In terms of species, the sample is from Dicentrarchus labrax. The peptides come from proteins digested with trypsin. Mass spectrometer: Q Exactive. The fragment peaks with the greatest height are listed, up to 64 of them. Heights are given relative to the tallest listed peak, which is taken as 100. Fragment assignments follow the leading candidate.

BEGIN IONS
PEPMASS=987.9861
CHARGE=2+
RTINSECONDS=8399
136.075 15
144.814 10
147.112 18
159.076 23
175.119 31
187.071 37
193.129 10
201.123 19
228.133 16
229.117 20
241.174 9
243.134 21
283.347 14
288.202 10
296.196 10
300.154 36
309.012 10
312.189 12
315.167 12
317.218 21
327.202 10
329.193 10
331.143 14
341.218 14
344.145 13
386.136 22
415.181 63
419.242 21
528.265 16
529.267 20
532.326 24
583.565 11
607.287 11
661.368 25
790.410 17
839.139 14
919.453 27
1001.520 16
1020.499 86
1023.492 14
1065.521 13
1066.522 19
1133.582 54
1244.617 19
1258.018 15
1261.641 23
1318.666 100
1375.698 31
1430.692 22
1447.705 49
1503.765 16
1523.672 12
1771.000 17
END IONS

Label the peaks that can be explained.
159.076,a(2)+
175.119,y(1)+
187.071,b(2)+
201.123,int. LD-CO
229.117,int. LD
243.134,int. LE
288.202,y(2)+
300.154,b(3)+
415.181,b(4)+
419.242,y(3)+
528.265,b(5)+
532.326,y(4)+
661.368,y(5)+
790.410,y(6)+
919.453,y(7)+
1020.499,y(8)+
1133.582,y(9)+
1244.617,y(10)-NH3+
1261.641,y(10)+
1318.666,y(11)+
1447.705,y(12)+

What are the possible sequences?
* DALDLEGQLTEEEIMIR [99%]

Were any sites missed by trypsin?
None were missed.

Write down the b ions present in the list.
b2, b3, b4 and b5.

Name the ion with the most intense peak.
m/z 1318.666 is due to y(11)+, that is, the last 11 residues (GQLTEEEIMIR), charge 1+.